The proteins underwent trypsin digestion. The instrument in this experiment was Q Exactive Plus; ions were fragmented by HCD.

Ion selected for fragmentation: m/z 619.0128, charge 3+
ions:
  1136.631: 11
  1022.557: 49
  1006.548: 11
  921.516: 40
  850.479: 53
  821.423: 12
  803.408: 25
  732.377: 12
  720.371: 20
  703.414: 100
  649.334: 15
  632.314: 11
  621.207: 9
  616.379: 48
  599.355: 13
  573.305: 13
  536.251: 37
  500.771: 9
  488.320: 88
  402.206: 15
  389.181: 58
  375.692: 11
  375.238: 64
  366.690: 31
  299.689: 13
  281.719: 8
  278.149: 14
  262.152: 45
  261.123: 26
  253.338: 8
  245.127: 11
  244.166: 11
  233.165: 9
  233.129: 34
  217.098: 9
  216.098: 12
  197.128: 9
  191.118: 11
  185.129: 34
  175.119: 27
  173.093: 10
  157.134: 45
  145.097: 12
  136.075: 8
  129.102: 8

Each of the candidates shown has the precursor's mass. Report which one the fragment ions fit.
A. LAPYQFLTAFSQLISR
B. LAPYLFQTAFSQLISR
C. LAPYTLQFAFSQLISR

A
Matched fragment ions of the b and y series: 12 for A, 10 for B and 9 for C.

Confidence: 0.99
Ions assigned: 136.075 immonium Y, 145.097 int. TA-CO, 157.134 a_2, 173.093 int. TA, 175.119 y_1, 185.129 b_2, 216.098 int. SQ, 233.129 int. PY-CO, 245.127 y_2-NH3, 261.123 int. PY, 262.152 y_2, 299.689 y_5-H2O²⁺, 375.238 y_3, 389.181 int. PYQ, 488.320 y_4, 536.251 int. PYQF, 573.305 b_5, 599.355 y_5-NH3, 616.379 y_5, 649.334 int. PYQFL, 703.414 y_6, 720.371 b_6, 850.479 y_7, 921.516 y_8, 1022.557 y_9